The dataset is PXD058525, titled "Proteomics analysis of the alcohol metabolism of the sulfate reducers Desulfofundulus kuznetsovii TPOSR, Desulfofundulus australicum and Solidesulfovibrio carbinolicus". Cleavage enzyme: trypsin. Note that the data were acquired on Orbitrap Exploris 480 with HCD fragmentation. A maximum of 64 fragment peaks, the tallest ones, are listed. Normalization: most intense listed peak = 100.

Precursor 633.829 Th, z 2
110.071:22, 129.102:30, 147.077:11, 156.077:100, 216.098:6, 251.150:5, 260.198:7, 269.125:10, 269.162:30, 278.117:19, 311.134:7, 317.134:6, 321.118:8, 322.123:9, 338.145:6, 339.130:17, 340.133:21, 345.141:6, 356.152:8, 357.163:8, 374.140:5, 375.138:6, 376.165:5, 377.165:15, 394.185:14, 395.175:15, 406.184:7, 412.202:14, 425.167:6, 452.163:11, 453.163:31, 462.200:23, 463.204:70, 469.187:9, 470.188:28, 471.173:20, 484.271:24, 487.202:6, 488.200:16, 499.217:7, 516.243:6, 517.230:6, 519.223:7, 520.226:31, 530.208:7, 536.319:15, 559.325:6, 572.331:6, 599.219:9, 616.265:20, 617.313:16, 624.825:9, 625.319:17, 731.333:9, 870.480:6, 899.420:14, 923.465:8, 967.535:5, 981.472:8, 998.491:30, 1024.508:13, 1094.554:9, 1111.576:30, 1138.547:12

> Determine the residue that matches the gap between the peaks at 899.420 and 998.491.
A residue mass of 99.068, that of valine (V), matches the observed gap of 99.071.

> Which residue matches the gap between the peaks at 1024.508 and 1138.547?
Observed difference: 114.039. Matching residue: asparagine (N). Residue mass: 114.043.

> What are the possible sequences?
* KNTGDNTPAVIH, confident, 99%

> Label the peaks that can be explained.
imm(H) = 110.071, y1 = 156.077, y2-18 = 251.150, y2 = 269.162, b7-18^2 = 357.163, b8-17^2 = 406.184, b5-17 = 499.217, b5 = 516.243, y5 = 536.319, precursor-18^2 = 624.825, precursor-17^2 = 625.319, b7 = 731.333, b9 = 899.420, y9 = 923.465, b10-17 = 981.472, b10 = 998.491, y10 = 1024.508, b11-17 = 1094.554, b11 = 1111.576, y11 = 1138.547

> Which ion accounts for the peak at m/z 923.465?
Peak at m/z 923.465, assigned y9: the last 9 residues (GDNTPAVIH), charge 1+.

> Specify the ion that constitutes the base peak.
The peak at m/z 156.077 is assigned to y1, which represents the last residue (H), charge 1+.

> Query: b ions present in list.
b5, b7, b9, b10 and b11.

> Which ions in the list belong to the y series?
y1, y2, y5, y9, y10 and y11.